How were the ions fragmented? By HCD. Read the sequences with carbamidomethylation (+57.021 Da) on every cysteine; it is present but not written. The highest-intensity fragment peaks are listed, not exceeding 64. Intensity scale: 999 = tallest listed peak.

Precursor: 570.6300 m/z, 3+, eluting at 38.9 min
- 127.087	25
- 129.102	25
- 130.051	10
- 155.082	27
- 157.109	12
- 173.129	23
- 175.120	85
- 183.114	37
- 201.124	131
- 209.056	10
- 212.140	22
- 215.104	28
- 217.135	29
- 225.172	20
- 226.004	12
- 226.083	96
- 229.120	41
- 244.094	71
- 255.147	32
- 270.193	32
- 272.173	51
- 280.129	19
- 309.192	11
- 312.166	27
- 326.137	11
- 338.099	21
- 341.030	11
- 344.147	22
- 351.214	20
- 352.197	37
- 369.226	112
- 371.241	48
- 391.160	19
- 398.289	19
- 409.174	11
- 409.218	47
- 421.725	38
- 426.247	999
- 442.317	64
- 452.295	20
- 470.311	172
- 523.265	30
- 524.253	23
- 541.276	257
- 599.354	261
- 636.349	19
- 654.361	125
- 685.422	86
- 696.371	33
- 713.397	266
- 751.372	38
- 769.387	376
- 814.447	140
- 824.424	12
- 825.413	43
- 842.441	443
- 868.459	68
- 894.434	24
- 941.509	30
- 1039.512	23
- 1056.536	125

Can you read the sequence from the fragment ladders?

The precursor at m/z 570.6300 with charge 3+ has a neutral mass of 1708.868 Da.

The y ions, taken from the C-terminus, build up from water plus a proton (19.018):
y1 175.120: +156.102 = R
y2 272.173: +97.053 = P
y3 369.226: +97.053 = P
y4 426.247: +57.021 = G
y5 541.276: +115.029 = D
y6 654.361: +113.085 = L/I
y7 769.387: +115.026 = D
y8 868.459: +99.072 = V
From: last y ion; to: whole peptide (MH+); difference: 841.42 = an unassigned stretch

The b-ion series, read from the N-terminus, with a start of 1.007 (one proton):
b2 270.193: +269.186 = a gap (could be L/I + R, in either order)
b3 371.241: +101.048 = T
b4 470.311: +99.070 = V
b5 599.354: +129.043 = E
b6 713.397: +114.043 = N
b7 842.441: +129.044 = E
b8 941.509: +99.068 = V
b9 1056.536: +115.027 = D

The steps fix (269.186 Da)TVENEVDLDGPPR, where a mass stands for residues that they leave open. L is written for L/I.

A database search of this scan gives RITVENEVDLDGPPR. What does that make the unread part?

RI accounts for the 269.186 gap (calc. 269.185).
Whole peptide: calculated 1708.874 Da, measured 1708.868.

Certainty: fairly confident, 90%
Peak annotations:
- b2-NH3 2+, 127.09
- int GP, 155.08
- y1-H2O, 157.11
- int TV-CO, 173.13
- y1, 175.12
- int TV-H2O, 183.11
- int TV, 201.12
- int VD, 215.10
- int EN-H2O, 226.08
- int VE, 229.12
- int EN, 244.09
- y2-NH3, 255.15
- b2, 270.19
- y2, 272.17
- int EVD-H2O, 326.14
- int EVD, 344.15
- y3-H2O, 351.21
- y3-NH3, 352.20
- y3, 369.23
- b3, 371.24
- y4-NH3, 409.22
- b7 2+, 421.73
- y4, 426.25
- a4, 442.32
- b4, 470.31
- y5-H2O, 523.27
- y5-NH3, 524.25
- y5, 541.28
- b5, 599.35
- y6-H2O, 636.35
- y6, 654.36
- b6-NH3, 696.37
- b6, 713.40
- y7-H2O, 751.37
- y7, 769.39
- a7, 814.45
- b7-H2O, 824.42
- b7-NH3, 825.41
- b7, 842.44
- y8, 868.46
- b8, 941.51
- b9-NH3, 1039.51
- b9, 1056.54